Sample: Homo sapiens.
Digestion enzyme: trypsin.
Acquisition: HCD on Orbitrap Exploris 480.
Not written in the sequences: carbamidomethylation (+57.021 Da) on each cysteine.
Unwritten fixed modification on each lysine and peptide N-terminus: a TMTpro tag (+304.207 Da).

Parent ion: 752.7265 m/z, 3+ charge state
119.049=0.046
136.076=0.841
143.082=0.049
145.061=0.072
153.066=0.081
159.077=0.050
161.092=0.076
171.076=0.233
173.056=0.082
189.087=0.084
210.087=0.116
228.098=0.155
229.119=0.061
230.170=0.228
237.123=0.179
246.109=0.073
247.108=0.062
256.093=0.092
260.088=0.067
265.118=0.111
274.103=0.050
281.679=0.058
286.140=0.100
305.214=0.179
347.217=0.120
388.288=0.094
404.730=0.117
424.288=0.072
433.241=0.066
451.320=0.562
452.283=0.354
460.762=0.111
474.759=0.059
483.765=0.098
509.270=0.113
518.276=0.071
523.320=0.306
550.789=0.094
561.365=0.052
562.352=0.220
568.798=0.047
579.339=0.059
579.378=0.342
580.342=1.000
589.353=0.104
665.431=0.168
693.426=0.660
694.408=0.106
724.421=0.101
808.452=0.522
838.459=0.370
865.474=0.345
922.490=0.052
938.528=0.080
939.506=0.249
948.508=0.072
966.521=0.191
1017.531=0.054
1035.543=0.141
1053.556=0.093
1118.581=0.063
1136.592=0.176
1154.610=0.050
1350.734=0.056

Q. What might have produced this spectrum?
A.
1) FAGIDGTSTYTSGDQK: 0.99

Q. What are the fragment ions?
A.
immonium Y: 136.076
internal SG: 145.061
internal GT: 159.077
internal TS-CO: 161.092
internal TS-H2O: 171.076
internal DG: 173.056
internal TS: 189.087
internal GTS-H2O: 228.098
internal ID: 229.119
internal TY-CO: 237.123
internal GTS: 246.109
internal TY-H2O: 247.108
internal DGT-H2O: 256.093
internal SGD: 260.088
internal TY: 265.118
internal DGT: 274.103
y(2)-NH3^2+: 281.679
internal GID: 286.140
cleaved tag: 305.214
a(1): 424.288
y(1): 451.320
b(1): 452.283
b(2): 523.320
y(2)-H2O: 561.365
y(2)-NH3: 562.352
y(2): 579.378
b(3): 580.342
a(4): 665.431
b(4): 693.426
y(3): 694.408
b(5): 808.452
y(5): 838.459
b(6): 865.474
a(7): 938.528
y(6): 939.506
b(7)-H2O: 948.508
b(7): 966.521
b(8)-H2O: 1035.543
b(8): 1053.556
b(9)-H2O: 1136.592
b(9): 1154.610

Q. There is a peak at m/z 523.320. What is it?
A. The annotation at m/z 523.320 is b(2), which stands for the first 2 residues (FA), charge 1+.

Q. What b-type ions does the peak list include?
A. b1, b2, b3, b4, b5, b6, b7, b8 and b9.

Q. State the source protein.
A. Transforming growth factor beta-2 proprotein (TGFB2, P61812), residues 250 to 265.